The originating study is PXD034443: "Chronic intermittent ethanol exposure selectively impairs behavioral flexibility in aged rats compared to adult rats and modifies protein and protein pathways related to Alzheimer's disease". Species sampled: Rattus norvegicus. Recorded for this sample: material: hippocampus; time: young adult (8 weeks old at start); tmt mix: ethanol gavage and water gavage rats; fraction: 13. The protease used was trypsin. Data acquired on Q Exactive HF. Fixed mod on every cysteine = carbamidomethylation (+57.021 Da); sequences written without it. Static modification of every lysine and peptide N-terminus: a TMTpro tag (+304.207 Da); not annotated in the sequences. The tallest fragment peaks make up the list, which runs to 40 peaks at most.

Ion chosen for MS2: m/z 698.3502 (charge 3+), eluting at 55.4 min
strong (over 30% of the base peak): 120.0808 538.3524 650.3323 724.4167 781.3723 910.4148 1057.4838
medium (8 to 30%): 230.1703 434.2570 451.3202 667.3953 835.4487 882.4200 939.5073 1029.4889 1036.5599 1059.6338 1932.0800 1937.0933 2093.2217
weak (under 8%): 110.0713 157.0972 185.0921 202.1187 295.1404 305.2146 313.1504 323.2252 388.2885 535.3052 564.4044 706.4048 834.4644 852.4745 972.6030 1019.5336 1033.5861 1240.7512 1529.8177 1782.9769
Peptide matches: {"ETDMEFPSQGESK": 0.99}
Modifications: only the fixed ones
Calculated monoisotopic mass: 2092.0280 Da
Intensity explained: 82%
Bonds covered: 12 of 12
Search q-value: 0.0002
Observed mass: 2092.029 Da
Residues the ladder does not order: none
Fragment matches:
m/z 451.3202: y1
m/z 538.3524: y2
m/z 667.3953: y3
m/z 724.4167: y4
m/z 852.4745: y5
m/z 939.5073: y6
m/z 1036.5599: y7
m/z 434.2570: b1
m/z 535.3052: b2
m/z 650.3323: b3
m/z 781.3723: b4
m/z 910.4148: b5
m/z 1057.4838: b6
m/z 706.4048: y4-18
m/z 834.4644: y5-18
m/z 835.4487: y5-17
m/z 1019.5336: y7-17
m/z 882.4200: a5
m/z 1029.4889: a6
m/z 157.0972: PS-28 internal
m/z 185.0921: PS internal
m/z 295.1404: PSQ-18 internal
m/z 313.1504: PSQ internal
m/z 120.0808: immonium F
m/z 305.2146: tag ion